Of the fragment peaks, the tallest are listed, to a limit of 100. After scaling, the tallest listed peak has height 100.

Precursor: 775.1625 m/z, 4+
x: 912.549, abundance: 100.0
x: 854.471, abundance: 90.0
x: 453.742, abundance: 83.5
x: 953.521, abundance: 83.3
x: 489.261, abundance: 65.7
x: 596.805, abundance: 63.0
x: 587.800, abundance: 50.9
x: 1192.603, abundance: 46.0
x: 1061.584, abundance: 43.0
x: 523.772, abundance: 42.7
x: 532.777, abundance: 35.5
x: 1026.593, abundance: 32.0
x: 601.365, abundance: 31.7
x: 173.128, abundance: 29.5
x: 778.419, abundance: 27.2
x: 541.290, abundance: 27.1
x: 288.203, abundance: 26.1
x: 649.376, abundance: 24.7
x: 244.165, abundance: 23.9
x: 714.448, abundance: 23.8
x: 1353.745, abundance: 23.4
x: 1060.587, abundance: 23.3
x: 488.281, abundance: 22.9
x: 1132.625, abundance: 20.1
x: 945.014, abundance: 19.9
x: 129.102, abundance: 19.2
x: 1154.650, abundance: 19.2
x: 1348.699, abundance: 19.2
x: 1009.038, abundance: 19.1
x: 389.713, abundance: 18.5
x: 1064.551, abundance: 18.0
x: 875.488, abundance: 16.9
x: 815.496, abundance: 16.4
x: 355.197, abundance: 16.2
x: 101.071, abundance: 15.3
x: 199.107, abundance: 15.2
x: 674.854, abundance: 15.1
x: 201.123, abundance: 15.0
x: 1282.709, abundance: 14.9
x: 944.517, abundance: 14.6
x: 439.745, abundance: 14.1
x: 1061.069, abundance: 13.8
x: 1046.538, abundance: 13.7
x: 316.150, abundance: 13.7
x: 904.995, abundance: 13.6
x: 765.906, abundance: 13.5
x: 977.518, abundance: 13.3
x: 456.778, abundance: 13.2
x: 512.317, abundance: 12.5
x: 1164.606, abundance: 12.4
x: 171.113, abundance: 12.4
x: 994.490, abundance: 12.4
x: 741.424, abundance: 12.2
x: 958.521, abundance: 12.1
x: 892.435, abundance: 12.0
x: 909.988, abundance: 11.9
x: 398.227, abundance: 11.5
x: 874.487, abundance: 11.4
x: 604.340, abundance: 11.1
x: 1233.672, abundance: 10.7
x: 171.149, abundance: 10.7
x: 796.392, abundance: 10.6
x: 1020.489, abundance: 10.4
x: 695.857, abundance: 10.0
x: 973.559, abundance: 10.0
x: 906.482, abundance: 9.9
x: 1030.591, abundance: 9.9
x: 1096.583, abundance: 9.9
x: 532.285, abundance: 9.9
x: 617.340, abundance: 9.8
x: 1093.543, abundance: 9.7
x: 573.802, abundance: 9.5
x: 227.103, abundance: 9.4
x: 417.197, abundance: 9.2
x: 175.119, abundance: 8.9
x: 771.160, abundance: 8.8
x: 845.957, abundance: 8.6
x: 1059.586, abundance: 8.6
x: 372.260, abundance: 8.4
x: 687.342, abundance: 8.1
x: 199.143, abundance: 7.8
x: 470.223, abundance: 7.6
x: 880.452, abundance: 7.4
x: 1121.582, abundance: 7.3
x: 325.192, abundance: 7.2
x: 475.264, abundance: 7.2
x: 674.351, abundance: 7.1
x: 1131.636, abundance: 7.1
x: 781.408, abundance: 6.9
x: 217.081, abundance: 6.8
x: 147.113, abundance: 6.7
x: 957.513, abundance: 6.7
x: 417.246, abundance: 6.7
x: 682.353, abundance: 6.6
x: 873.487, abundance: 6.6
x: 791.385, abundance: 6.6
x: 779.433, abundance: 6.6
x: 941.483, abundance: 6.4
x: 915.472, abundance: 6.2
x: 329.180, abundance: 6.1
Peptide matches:
1. LRLEHEQASQPTPEKAQQNPTLLAELR, confident, 99%
Theoretical neutral mass: 3096.6316 Da
Mass error: -3.5 ppm
Intensity explained: 68%
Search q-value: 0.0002
Residues the ladder does not order: L1-E4, P13-E14
Fragment ions: 175.119 is y1 | 288.203 is y2 | 417.246 is y3 | 488.281 is y4 | 601.365 is y5 | 714.448 is y6 | 815.496 is y7 | 912.549 is y8 | 456.778 is y8++ | 1026.593 is y9 | 1154.650 is y10 | 1282.709 is y11 | 1353.745 is y12 | 741.424 is y13++ | 854.471 is y15++ | 904.995 is y16++ | 953.521 is y17++ | 1061.069 is y19++ | 1096.583 is y20++ | 512.317 is b4 | 649.376 is b5 | 325.192 is b5++ | 778.419 is b6 | 389.713 is b6++ | 906.482 is b7 | 453.742 is b7++ | 977.518 is b8 | 489.261 is b8++ | 1064.551 is b9 | 532.777 is b9++ | 1192.603 is b10 | 596.805 is b10++ | 695.857 is b12++ | 1093.543 is b19++ | 845.957 is y15-NH3++ | 944.517 is y17-H2O++ | 945.014 is y17-NH3++ | 1009.038 is y18-NH3++ | 1046.538 is b9-H2O | 523.772 is b9-H2O++ | 587.800 is b10-H2O++ | 687.342 is b12-NH3++ | 1164.606 is a10 | 171.113 is PT-CO internal | 199.107 is PT internal | 227.103 is PE internal | 329.180 is EKA internal | 355.197 is PEK internal | 682.353 is PEKAQQ internal | 101.071 is Imm-Q
Another precursor seems to contribute: SLDTASVDLC[Carbamidomethyl]IKPK (2+, m/z 773.91): 147.113 is y1 | 201.123 is b2 | 244.165 is y2 | 316.150 is b3 | 372.260 is y3 | 417.197 is b4 | 873.487 is y7 | 1059.586 is y9

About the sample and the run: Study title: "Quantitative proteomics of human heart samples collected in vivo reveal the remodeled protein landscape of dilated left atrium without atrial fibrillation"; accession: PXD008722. Species: Homo sapiens. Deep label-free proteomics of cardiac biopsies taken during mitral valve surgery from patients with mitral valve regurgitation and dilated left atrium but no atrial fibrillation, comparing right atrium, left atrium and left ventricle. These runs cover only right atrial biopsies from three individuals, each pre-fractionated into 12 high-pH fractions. Proteins were proteolysed with trypsin. These are HCD spectra acquired on Q Exactive.